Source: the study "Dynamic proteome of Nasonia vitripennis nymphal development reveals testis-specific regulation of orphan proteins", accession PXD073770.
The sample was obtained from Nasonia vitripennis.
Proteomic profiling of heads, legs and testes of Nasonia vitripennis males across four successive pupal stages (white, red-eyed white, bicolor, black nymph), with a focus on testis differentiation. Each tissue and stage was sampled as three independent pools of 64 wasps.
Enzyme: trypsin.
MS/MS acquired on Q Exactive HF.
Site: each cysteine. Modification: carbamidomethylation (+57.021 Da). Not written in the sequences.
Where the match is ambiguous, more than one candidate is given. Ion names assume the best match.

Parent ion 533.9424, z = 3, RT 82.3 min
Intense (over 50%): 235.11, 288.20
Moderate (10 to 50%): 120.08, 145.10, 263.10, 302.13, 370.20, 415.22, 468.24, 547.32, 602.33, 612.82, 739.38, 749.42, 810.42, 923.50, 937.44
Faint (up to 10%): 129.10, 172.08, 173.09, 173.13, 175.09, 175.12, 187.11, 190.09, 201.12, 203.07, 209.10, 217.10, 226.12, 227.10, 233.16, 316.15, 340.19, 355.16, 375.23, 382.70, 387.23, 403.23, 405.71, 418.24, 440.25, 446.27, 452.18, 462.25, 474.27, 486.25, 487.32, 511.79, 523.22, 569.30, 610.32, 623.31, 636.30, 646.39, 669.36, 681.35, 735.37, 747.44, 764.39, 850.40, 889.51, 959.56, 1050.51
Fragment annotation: {"F immonium": 120.08, "IS-CO internal": 173.13, "y1": 175.12, "IS internal": 201.12, "SD internal": 203.07, "AH internal": 209.10, "a2": 235.11, "b2": 263.10, "y2": 288.20, "SDV internal": 302.13, "ISD internal": 316.15, "y6++": 370.20, "y3": 403.23, "y7++": 405.71, "ISDV internal": 415.22, "HQAD internal": 452.18, "y8++": 462.25, "y4": 474.27, "y9++": 511.79, "y10++": 569.30, "y5": 602.33, "y11++": 612.82, "y12++": 669.36, "y6": 739.38, "y7": 810.42, "y8": 923.50}
Top hit: DFISDVIAHQADLR
ID confidence: 0.99
Elemental formula: C70H110N20O23; Theoretical neutral mass: 1598.8053 Da; Precursor error: +0.1 ppm; Bond coverage: 12 of 13; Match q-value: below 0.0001; Organism: Nasonia vitripennis; Stretches of unproven order: D1-F2
Looks chimeric with: ATPQEIAAATVTALSR/3 at m/z 533.96, with b2 173.09, y3 375.23, y4 446.27, y5 547.32, y6 646.39, y9 889.51